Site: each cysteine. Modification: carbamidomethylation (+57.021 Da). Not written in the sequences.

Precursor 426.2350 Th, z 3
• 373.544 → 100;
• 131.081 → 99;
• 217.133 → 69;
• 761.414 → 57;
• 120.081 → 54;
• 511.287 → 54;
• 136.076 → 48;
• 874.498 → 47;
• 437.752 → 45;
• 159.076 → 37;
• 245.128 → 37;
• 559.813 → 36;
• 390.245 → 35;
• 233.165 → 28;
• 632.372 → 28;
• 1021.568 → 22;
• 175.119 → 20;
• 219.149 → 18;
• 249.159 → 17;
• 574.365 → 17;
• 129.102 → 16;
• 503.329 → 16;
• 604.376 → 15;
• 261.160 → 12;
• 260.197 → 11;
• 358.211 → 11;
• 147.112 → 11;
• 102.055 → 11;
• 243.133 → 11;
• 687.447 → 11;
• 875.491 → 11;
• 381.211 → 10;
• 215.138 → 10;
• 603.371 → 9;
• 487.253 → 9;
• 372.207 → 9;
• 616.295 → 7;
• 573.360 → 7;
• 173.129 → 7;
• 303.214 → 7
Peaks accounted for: E immonium at 102.06, F immonium at 120.08, a2 at 131.08, b2 at 159.08, y1 at 175.12, int LE-CO at 215.14, int PF-CO at 217.13, int FL-CO at 233.17, int LE at 243.13, int PF at 245.13, int FL at 261.16, y2 at 303.21, int PFL at 358.21, y6-H2O^2 at 372.21, y9^3 at 373.54, y6^2 at 381.21, y3 at 390.25, y7^2 at 437.75, int PFLE at 487.25, y4 at 503.33, y8^2 at 511.29, y9^2 at 559.81, int PFLEE at 616.30, y5 at 632.37, y6 at 761.41, y7 at 874.50, y8 at 1021.57
Possible peptides: {"SAPFLEELSKR": "secure"}
Molecular formula: C57H93N15O18
Monoisotopic mass: 1275.6823 Da
Precursor error: +0.7 ppm
Bond coverage: 9 of 10
Measured neutral mass: 1275.683 Da
Order taken from the database: S1-A2

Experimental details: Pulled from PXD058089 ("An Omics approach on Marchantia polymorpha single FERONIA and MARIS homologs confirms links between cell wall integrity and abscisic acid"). The analysed material came from Marchantia polymorpha. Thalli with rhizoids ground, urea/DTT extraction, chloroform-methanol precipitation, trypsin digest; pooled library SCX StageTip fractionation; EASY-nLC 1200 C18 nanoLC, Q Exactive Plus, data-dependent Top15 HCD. Experimental condition: run type: fraction series; material: thallus with rhizoids; pooled conditions: Tak-1, Tak-2, Mpfer-1, Mpmri-1; extract: strong cation exchange fractionation; fraction: SCX fraction 8. Proteins were subjected to digestion with trypsin. The fragmentation method was HCD, and the measurements were made on Q Exactive Plus.